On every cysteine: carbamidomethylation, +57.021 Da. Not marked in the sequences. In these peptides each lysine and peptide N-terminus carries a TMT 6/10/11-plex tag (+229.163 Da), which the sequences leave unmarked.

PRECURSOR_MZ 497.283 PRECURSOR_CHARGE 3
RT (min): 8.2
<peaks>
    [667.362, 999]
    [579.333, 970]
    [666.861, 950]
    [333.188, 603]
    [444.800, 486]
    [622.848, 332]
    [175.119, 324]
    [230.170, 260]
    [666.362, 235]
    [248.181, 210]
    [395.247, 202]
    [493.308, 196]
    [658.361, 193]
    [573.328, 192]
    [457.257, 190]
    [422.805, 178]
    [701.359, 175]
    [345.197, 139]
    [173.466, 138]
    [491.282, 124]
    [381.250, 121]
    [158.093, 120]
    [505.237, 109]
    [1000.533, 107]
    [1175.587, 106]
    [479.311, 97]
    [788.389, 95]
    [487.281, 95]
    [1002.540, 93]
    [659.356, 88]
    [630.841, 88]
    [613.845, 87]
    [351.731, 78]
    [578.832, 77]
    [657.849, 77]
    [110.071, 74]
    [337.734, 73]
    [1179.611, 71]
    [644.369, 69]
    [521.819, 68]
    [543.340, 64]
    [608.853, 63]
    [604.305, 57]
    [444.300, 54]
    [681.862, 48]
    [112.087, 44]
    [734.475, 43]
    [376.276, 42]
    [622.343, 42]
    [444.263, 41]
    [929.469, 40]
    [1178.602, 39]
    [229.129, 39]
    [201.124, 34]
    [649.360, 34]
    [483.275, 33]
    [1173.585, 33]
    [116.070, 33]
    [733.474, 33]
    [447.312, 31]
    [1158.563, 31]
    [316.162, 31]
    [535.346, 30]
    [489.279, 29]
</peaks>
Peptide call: N[Deamidated]KSPVGDSAR 0.99
Modified residues: deamidation on N1
Theoretical neutral mass: 1488.8302 Da
Cleavages seen: 9 of 9
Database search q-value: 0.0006
Protein: beta-glucosidase (CTHT_0070390, G0SHK8)
Location: 189-198
Taxon: Chaetomium thermophilum
Precursor neutral mass: 1488.827 Da
Annotation: 579.333 = b7^2 | 333.188 = y3 | 622.848 = b8^2 | 175.119 = y1 | 230.170 = tag ion | 395.247 = b3^2 | 493.308 = b5^2 | 658.361 = b9^2 | 573.328 = y9^2 | 701.359 = y7 | 345.197 = b1 | 491.282 = precursor-H2O^3 | 158.093 = y1-NH3 | 505.237 = y5 | 788.389 = y8 | 613.845 = b8-H2O^2 | 351.731 = b2^2 | 521.819 = b6^2 | 604.305 = y6 | 112.087 = imm R-NH3 | 229.129 = y2-NH3 | 649.360 = b9-H2O^2 | 316.162 = y3-NH3

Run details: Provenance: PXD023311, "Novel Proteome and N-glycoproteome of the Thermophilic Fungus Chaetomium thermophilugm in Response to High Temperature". The sample was prepared from Thermochaetoides thermophila. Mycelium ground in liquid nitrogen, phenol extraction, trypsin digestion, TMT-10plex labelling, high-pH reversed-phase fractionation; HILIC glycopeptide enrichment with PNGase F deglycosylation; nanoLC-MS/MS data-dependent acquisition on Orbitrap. The sample: strain: CGMCC 3.17990; material: mycelium; medium: CCM medium; time: 3 days growth; temperature: 30, 50 and 55 °C mixed in one TMT set; fraction: 15. Digestion protease: trypsin. How were the spectra acquired? On Q Exactive Plus, using HCD.